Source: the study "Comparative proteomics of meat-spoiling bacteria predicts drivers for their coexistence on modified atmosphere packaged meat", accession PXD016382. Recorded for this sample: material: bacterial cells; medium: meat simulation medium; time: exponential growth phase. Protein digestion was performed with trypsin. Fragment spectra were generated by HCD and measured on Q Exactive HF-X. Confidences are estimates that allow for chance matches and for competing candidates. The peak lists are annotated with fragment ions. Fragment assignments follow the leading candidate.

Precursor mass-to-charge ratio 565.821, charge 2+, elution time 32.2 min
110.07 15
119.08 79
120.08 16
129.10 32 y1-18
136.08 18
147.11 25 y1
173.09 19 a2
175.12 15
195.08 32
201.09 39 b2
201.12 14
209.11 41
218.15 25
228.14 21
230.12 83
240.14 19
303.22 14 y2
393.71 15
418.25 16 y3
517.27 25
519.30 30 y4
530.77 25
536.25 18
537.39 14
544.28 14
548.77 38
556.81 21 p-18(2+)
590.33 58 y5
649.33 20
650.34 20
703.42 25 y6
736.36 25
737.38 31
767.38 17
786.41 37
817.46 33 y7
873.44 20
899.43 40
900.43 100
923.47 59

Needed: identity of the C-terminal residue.
Residue: lysine (K).

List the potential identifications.
EALNLATN(+0.98)RK [0.95]

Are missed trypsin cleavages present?
Missed sites: 1, after R9.

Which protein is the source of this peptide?
Peptide ABC transporter substrate-binding protein (KIJ07_01280, A0ABS7V131, Leuconostoc gelidum), residues 314 to 323 (shared; other genes: 2).

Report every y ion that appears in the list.
y1, y2, y3, y4, y5, y6 and y7.